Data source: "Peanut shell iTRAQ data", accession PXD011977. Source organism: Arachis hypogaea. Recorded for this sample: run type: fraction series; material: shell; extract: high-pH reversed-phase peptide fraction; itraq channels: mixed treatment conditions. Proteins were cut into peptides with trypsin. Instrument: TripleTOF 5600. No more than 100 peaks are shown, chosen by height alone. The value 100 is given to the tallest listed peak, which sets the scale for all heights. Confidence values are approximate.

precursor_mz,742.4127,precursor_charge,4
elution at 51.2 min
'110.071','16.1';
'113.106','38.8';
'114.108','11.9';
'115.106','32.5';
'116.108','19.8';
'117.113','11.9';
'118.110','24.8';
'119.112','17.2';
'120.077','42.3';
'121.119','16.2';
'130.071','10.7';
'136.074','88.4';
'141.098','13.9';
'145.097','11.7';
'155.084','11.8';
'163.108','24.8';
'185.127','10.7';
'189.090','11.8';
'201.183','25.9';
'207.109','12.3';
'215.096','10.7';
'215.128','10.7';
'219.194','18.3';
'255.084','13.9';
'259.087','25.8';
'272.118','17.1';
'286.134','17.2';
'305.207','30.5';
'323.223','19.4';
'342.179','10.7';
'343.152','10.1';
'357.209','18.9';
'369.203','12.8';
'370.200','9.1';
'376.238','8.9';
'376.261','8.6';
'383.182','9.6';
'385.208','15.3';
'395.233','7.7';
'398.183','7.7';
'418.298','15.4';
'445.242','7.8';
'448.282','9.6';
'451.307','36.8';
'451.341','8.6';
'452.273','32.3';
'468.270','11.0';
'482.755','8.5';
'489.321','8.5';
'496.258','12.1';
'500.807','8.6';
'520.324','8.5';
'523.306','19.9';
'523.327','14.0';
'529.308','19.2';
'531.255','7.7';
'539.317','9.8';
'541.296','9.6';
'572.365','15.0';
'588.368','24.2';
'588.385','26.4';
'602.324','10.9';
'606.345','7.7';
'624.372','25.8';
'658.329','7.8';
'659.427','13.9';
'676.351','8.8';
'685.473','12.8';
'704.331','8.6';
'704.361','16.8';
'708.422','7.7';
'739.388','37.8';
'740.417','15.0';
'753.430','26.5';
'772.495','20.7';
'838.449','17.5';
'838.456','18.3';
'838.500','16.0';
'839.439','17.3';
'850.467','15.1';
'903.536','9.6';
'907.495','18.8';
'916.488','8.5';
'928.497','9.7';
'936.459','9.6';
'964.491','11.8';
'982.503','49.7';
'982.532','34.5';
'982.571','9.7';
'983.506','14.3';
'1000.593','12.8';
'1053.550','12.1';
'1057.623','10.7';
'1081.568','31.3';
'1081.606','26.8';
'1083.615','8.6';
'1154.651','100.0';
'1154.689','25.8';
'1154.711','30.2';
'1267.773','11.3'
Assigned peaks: imm H = 110.071; reporter ion = 113.106; reporter ion = 114.108; reporter ion = 115.106; reporter ion = 116.108; reporter ion = 117.113; reporter ion = 118.110; reporter ion = 119.112; reporter ion = 121.119; imm Y = 136.074; internal-IGDV = 385.208; b1 = 452.273; internal-PGPML = 496.258; y6^2+ = 500.807; b2 = 523.327; y7^2+ = 529.308; y2 = 588.385; b3-18 = 606.345; b3 = 624.372; y3 = 659.427; b4 = 739.388; y4 = 772.495; b5 = 838.456; y5 = 903.536; b6-18 = 907.495; b7-18 = 964.491; b7 = 982.503; b7 iso1 = 983.506; y6 = 1000.593; y7 = 1057.623; b8 = 1081.568; y8 = 1154.651; y9 = 1267.773
Candidate sequences: {"[+304.2054]-FATN[+0.9840]VSGVYAIGDVIPGPMLAHK[+304.2054]": "confident"}
PTMs: an iTRAQ 8-plex tag on the N-terminus, deamidation on N4 and an iTRAQ 8-plex tag on K23
Elemental formula: C122[13C]14H216N32[15N]2O37S
Error: +0.7 ppm
Neutral mass: 2965.622 Da
Order not shown by the fragments: S6-G7, Y9-V14, H22-K23